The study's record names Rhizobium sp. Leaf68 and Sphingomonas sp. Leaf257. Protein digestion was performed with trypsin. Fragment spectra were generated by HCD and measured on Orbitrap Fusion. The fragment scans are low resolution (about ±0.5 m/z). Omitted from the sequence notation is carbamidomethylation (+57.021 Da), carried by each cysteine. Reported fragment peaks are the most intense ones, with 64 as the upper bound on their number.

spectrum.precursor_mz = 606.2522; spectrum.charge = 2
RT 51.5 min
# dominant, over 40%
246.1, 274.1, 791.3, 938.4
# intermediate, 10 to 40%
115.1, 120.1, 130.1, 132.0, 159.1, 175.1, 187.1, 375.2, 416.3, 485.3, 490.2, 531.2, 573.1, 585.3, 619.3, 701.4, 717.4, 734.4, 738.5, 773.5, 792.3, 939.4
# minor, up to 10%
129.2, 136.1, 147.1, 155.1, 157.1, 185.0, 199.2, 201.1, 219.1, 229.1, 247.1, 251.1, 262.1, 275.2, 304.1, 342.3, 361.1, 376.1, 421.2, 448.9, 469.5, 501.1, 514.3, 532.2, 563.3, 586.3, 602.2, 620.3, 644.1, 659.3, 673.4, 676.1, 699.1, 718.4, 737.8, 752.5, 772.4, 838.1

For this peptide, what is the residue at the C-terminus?
R, arginine.

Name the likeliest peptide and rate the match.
{"SWFGDEDAER": "99%"}

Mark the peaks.
120.1: imm. F, 157.1: y1-H2O, 159.1: imm. W, 175.1: y1, 246.1: a2, 274.1: b2, 304.1: y2, 375.2: y3, 376.1: y3 M+1, 421.2: b3, 490.2: y4, 602.2: y5-NH3, 619.3: y5, 620.3: y5 M+1, 734.4: y6, 791.3: y7, 792.3: y7 M+1, 938.4: y8, 939.4: y8 M+1

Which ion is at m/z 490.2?
It is y4 at m/z 490.2: the last 4 residues (DAER), charge 1+.

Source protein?
DUF2171 domain-containing protein (N4G62_07690, A0ABU5LPN5, Sphingomonas sanguinis), residues 205 to 214.